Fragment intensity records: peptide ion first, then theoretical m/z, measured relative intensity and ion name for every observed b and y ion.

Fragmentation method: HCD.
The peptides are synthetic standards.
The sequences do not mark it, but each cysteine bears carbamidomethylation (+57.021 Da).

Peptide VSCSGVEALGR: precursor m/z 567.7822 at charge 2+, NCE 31
175.119; 0.250 (y1)
187.108; 0.250 (b2)
232.140; 0.125 (y2)
345.224; 0.125 (y3)
416.262; 0.312 (y4)
474.732; 0.250 (y9++)
545.304; 0.562 (y5)
644.373; 0.188 (y6)
701.394; 0.750 (y7)
788.426; 1.000 (y8)
948.457; 0.438 (y9)
1035.489; 0.375 (y10)

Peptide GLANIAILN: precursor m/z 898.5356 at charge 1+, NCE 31
133.061; 0.158 (y1)
171.113; 0.211 (b2)
242.150; 0.263 (b3)
246.145; 0.355 (y2)
356.193; 0.566 (b4)
469.277; 0.671 (b5)
540.314; 1.000 (b6)
653.398; 0.631 (b7)

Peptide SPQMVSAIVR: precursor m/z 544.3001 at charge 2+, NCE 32
175.119; 0.190 (y1)
185.092; 0.270 (b2)
274.187; 0.080 (y2)
313.151; 0.220 (b3)
322.708; 0.020 (y6++)
387.271; 0.080 (y3)
444.191; 0.180 (b4)
452.258; 0.020 (y8++)
458.309; 0.160 (y4)
500.784; 0.410 (y9++)
545.341; 0.850 (y5)
644.409; 0.890 (y6)
775.449; 1.000 (y7)
903.508; 0.630 (y8)
1000.561; 0.020 (y9)

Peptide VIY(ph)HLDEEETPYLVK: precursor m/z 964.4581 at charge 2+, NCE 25
147.113; 0.140 (y1)
213.160; 0.050 (b2)
246.181; 0.220 (y2)
359.265; 0.130 (y3)
456.189; 0.240 (b3)
522.329; 0.020 (y4)
593.248; 0.240 (b4)
619.381; 0.480 (y5)
655.271; 0.050 (b10++)
703.797; 0.060 (b11++)
706.332; 0.380 (b5)
720.429; 0.230 (y6)
736.867; 0.330 (y12++)
785.329; 0.240 (b12++)
821.359; 0.250 (b6)
841.871; 0.220 (b13++)
858.382; 1.000 (y13++)
891.405; 0.150 (b14++)
914.924; 0.140 (y14++)
950.402; 0.190 (b7)
978.514; 0.180 (y8)
1079.444; 0.120 (b8)
1107.557; 0.180 (y9)
1208.487; 0.220 (b9)
1222.584; 0.370 (y10)
1309.535; 0.220 (b10)
1335.668; 0.180 (y11)
1472.727; 0.110 (y12)
1569.651; 0.070 (b12)
1682.735; 0.060 (b13)
1781.803; 0.030 (b14)

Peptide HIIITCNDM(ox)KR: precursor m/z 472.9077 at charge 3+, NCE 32
175.119; 0.310 (y1)
225.628; 0.130 (y3++)
239.163; 0.010 (b4++)
251.150; 1.000 (b2)
283.142; 0.040 (y4++)
289.687; 0.070 (b5++)
303.214; 0.110 (y2)
340.163; 0.040 (y5++)
364.234; 0.840 (b3)
420.179; 0.150 (y6++)
450.249; 0.160 (y3)
470.702; 0.460 (y7++)
477.318; 0.640 (b4)
527.244; 0.280 (y8++)
565.276; 0.230 (y4)
578.366; 0.160 (b5)
583.786; 0.300 (y9++)
640.328; 0.090 (y10++)
679.319; 0.290 (y5)
738.397; 0.030 (b6)
839.350; 0.210 (y6)
940.398; 0.390 (y7)
967.467; 0.020 (b8)
1053.482; 0.110 (y8)